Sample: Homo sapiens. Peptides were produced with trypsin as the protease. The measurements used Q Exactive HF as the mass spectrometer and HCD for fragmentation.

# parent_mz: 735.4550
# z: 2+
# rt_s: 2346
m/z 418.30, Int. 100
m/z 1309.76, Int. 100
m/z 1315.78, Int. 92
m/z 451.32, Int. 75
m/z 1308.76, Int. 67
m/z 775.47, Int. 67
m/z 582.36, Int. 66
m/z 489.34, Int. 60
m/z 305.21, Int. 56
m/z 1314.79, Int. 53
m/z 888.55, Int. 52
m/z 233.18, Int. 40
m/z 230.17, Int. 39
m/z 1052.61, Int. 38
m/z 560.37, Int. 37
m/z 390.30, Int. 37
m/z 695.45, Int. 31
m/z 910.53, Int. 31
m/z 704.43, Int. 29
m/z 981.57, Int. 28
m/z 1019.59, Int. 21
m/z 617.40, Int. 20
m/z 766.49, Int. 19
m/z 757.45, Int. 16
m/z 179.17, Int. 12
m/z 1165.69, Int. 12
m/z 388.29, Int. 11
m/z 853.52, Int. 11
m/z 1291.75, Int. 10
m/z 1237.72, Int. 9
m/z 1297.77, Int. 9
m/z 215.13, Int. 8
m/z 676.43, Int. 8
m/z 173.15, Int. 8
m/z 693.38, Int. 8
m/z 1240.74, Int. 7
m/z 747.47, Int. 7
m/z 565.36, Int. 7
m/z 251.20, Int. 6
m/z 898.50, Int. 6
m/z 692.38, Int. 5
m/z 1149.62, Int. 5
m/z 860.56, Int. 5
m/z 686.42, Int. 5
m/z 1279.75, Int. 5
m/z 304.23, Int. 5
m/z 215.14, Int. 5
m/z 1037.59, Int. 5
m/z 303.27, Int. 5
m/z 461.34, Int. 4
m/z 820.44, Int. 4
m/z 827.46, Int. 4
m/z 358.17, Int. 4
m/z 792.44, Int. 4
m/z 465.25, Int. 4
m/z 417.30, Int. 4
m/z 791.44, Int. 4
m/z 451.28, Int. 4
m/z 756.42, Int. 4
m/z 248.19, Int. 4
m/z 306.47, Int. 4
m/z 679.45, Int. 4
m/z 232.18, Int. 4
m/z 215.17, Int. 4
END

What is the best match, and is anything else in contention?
{"(+304.21)-LAAGSAIMK(+304.21)": "very strong, 99%"}

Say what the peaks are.
305.21 cleaved tag
390.30 a1
418.30 b1
451.32 y1
461.34 a2
489.34 b2
560.37 b3
582.36 y2
617.40 b4
676.43 a5
686.42 b5-H2O
695.45 y3
704.43 b5
747.47 a6
757.45 b6-H2O
766.49 y4
775.47 b6
853.52 y5
860.56 a7
888.55 b7
910.53 y6
981.57 y7
1019.59 b8
1052.61 y8

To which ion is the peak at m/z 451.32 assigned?
The identity of the m/z 451.32 peak is y1: the last residue (K), charge 1+.